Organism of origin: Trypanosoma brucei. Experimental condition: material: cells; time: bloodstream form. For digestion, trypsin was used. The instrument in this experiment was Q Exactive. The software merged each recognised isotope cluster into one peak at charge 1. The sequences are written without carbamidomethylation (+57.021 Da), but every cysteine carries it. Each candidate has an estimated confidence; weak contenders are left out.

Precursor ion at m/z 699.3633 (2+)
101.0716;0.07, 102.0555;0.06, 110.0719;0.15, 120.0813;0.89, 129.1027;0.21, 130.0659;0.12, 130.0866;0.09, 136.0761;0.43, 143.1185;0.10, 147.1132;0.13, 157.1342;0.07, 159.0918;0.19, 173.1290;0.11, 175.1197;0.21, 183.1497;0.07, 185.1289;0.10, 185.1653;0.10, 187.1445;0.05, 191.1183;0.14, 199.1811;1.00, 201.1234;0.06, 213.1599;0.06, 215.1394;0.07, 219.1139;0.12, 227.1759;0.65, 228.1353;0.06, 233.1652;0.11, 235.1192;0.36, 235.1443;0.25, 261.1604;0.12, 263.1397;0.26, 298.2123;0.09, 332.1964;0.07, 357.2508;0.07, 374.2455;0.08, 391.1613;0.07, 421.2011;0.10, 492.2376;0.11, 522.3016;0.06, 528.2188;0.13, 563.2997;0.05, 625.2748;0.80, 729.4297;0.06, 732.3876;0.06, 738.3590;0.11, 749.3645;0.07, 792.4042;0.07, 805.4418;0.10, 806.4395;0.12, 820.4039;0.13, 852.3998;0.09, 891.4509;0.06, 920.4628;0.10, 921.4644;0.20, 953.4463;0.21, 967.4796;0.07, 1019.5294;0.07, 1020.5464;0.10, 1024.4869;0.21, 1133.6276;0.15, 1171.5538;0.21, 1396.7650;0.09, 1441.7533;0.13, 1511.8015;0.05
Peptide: LLFATNLPHWAD - medium; else LIFATNLPHWAD - very low
Labelled peaks (top candidate): imm H = 110.0719; imm F = 120.0813; imm W = 159.0918; int. FA-CO = 191.1183; a2 = 199.1811; int. FA = 219.1139; b2 = 227.1759; int. NL = 228.1353; int. LF-CO = 233.1652; int. PH = 235.1192; int. LF = 261.1604; int. LFA = 332.1964; b3 = 374.2455; y3 = 391.1613; int. PHW = 421.2011; int. PHWA = 492.2376; y4 = 528.2188; y5 = 625.2748; y6 = 738.3590; y7 = 852.3998; y8 = 953.4463; y9 = 1024.4869; y10 = 1171.5538